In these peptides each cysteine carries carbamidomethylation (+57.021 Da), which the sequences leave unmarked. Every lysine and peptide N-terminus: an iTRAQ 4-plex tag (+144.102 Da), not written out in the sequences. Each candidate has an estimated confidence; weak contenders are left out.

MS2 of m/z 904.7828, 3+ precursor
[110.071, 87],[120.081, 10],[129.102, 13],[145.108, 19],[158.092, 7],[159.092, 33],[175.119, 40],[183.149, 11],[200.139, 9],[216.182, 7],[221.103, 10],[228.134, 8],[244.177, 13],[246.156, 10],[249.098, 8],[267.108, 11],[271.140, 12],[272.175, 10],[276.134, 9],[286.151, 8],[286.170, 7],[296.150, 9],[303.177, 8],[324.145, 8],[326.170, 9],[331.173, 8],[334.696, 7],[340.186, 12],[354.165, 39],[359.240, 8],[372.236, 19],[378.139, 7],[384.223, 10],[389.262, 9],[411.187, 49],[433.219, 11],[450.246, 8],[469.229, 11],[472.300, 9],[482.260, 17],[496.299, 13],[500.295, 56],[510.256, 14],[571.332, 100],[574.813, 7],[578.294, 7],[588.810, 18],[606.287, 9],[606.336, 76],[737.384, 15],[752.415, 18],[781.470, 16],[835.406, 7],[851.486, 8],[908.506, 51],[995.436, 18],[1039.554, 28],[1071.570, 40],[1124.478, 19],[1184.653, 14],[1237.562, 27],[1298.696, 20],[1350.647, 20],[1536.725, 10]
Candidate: VQQAPIEEHWIIECNDGVFQR (99%)
Mods: only the fixed ones
Chemical formula: C117[13C]3H182N33[15N]O36S
Calculated monoisotopic mass: 2711.3248 Da
Explained intensity: 62%
Bond coverage: 16 of 20
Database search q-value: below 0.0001
Protein match: Guanidinoacetate N-methyltransferase (Gamt, O35969)
Taxon: Mus musculus
Precursor neutral mass: 2711.327 Da
Order not fixed by the main ion series: P5-I6, N15-D16, G17-V18
What each peak is:
571.332: b4
110.071: imm H
606.336: y5
500.295: b3
175.119: y1
159.092: imm W
1039.554: b8
1237.562: y10
1350.647: y11
145.108: tag ion
372.236: b2
1124.478: y9
995.436: y8
588.810: b9²⁺
781.470: b6
244.177: b1
340.186: int PIE
433.219: y3-NH3
267.108: int EH
469.229: int PIEE
1536.725: y12
120.081: imm F
472.300: a3
296.150: int HW-CO
276.134: int FQ
606.287: int PIEEH
450.246: y3
249.098: int EH-H2O
286.151: y2-NH3
303.177: y2
324.145: int HW
216.182: a1
835.406: y7
158.092: y1-NH3

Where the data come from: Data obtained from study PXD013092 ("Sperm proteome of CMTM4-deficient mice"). Sample from Mus musculus. Conditions of this sample: material: sperm; itraq mix: Cmtm4 knockout and wild type. The proteins had been digested by trypsin. For these measurements the instrument was Q Exactive.